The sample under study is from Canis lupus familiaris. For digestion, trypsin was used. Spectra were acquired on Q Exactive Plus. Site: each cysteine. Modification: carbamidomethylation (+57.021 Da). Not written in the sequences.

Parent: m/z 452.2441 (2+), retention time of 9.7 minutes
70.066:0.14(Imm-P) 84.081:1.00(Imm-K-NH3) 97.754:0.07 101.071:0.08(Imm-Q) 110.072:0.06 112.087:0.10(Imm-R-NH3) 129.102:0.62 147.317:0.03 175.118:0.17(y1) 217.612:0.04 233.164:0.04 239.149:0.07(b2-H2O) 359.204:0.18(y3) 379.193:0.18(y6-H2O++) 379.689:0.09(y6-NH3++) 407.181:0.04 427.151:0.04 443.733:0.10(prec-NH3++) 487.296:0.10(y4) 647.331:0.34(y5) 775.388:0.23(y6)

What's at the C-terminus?
R, arginine.

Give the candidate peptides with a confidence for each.
KQCKPSR, probability 99%

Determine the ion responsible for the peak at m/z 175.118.
The annotation at m/z 175.118 is y1, which stands for the last residue (R), charge 1+.

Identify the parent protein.
Insulin like growth factor binding protein 5 (IGFBP5, A0A8C0P225), residues 243 to 249.